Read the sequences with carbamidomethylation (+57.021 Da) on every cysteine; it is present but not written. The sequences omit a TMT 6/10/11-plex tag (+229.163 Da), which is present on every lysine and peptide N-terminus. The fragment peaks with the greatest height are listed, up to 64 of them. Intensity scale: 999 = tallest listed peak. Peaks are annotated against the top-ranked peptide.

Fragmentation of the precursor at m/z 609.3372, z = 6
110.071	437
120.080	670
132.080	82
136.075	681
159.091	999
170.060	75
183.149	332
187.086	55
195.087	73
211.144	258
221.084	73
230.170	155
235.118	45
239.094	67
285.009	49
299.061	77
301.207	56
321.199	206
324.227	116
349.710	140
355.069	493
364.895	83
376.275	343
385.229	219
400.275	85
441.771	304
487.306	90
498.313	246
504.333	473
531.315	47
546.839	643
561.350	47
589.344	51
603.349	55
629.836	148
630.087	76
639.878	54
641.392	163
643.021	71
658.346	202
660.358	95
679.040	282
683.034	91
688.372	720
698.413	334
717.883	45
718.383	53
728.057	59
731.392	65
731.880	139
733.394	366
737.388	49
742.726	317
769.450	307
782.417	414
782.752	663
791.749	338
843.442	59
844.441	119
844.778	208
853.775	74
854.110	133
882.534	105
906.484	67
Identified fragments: imm. H at 110.071 | imm. F at 120.080 | imm. Y at 136.075 | imm. W at 159.091 | internal-PI-CO at 183.149 | internal-GH at 195.087 | internal-PI at 211.144 | cleaved tag at 230.170 | internal-PH at 235.118 | b1+ at 301.207 | y3++ at 321.199 | internal-PLL at 324.227 | y4++ at 349.710 | y8+++ at 364.895 | y1+ at 376.275 | y5++ at 385.229 | b2+ at 400.275 | y6++ at 441.771 | y2-NH3+ at 487.306 | y7++ at 498.313 | y2+ at 504.333 | b3+ at 531.315 | y8++ at 546.839 | internal-PLLAGH at 589.344 | b9++ at 629.836 | y9++ at 639.878 | y3+ at 641.392 | b10++ at 658.346 | b4+ at 660.358 | b16+++ at 688.372 | y4+ at 698.413 | b5+ at 731.392 | b11++ at 731.880 | b17+++ at 742.726 | y5+ at 769.450 | b18+++ at 791.749 | b19+++ at 853.775 | b19+++ isotope at 854.110 | y6+ at 882.534 | b14-NH3++ at 906.484
First choice: AVMEALREEGFPIRPHYFWPLLAGHQK (near certain, 99%)
PTMs: only the fixed ones | Chemical formula: C166[13C]8H262N42[15N]2O40S | Mass error: +1.2 ppm | Explained intensity: 73% | Backbone bonds with an ion: 19 of 26 | Source protein: Leucine-rich PPR motif-containing protein, mitochondrial (Lrpprc, Q6PB66) | Protein positions: 424-450 | Order not fixed by the main ion series: L6-E9, P12-H16

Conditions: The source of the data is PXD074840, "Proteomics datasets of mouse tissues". Species: Mus musculus. The protease here was trypsin. These are HCD spectra acquired on Orbitrap Exploris 240.